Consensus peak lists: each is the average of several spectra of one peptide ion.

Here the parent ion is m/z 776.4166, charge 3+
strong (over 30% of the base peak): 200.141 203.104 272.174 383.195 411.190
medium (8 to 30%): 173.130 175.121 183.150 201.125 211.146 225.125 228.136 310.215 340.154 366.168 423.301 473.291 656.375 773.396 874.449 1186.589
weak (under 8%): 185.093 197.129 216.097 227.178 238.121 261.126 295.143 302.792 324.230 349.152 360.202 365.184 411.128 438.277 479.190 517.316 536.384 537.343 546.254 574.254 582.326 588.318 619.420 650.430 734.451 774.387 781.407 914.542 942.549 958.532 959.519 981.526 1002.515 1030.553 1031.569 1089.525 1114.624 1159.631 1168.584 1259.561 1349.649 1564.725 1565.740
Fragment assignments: {"y1 +R": 175.121, "y3 +AN": 360.202, "y4 +L": 473.291, "y5 +D": 588.318, "y7 +GQ": 773.396, "y8 +T": 874.449, "y9 +Q": 1002.515, "y10 +S": 1089.525, "y11 +P": 1186.589, "y12 +Y": 1349.649, "y14 +TN": 1564.725, "b2 +(cam)-GL": 228.136, "b4 +PL": 438.277, "b5 +V": 537.343, "b6 +L": 650.430, "y11-H2O": 1168.584, "a2": 200.141, "PLV internal": 310.215, "LPL internal": 324.230, "LPLV internal": 423.301, "PLVLL internal": 536.384, "y7 isotope": 774.387, "y14 isotope": 1565.740}
Potential peptides:
  (cam)-GLPLVLLTNYPSQTGQDLANR (99%)
Modifications: carbamidomethylation on the N-terminus
Molecular formula: C102H167N29O33
Monoisotopic mass: 2326.2281 Da
Matched intensity: 33%
Source protein: Ribonucleotide monophosphatase NagD (nagD, P0AF24)
Residues: 35-55

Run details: The sample comes from Escherichia coli. MS/MS fragmentation: HCD.